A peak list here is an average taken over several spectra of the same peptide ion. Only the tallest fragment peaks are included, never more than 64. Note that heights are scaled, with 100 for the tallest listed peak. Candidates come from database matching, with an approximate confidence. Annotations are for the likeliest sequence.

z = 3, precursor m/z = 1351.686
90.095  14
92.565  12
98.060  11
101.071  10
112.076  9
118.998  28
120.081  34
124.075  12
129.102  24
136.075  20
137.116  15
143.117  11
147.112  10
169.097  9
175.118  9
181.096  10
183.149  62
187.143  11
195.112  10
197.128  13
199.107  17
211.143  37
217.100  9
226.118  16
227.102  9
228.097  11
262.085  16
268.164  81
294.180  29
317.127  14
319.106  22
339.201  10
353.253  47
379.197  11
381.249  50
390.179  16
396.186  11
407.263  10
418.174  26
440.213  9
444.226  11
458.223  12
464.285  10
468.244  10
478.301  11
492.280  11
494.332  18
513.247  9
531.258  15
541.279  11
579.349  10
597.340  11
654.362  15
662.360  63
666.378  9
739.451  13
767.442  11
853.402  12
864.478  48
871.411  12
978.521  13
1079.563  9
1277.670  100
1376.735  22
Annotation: [(120.081, "imm(F)"), (129.102, "y1-H2O+"), (147.112, "y1+"), (262.085, "b2+"), (268.164, "internal PIG"), (294.180, "y2+"), (317.127, "internal C[+57.0215]GV"), (319.106, "b3+"), (381.249, "internal PIGI"), (390.179, "a4+"), (407.263, "y3+"), (418.174, "b4+"), (458.223, "internal PTSTA"), (478.301, "y4+"), (494.332, "internal PIGII"), (513.247, "b5-H2O+"), (531.258, "b5+"), (579.349, "y5+"), (597.340, "internal PIGIIC"), (666.378, "y6+"), (864.478, "y8+"), (978.521, "y9+"), (1079.563, "y10+"), (1277.670, "y12+"), (1376.735, "y13+")]
Peptide candidates:
1. TC[+57.0215]GVLSEDDTFGTITIAEPIGIICGIVPTTNPTSTAIFK (90%)
Mods: carbamidomethylation on C2; Theoretical neutral mass: 4052.0374 Da; Backbone bonds with an ion: 15 of 38; Protein: Bifunctional aldehyde-alcohol dehydrogenase AdhE (adhE, P0A9Q7); Position in protein: 85-123; Taxon: Escherichia coli

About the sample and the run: The specimen is from Escherichia coli. Spectra were acquired by HCD fragmentation.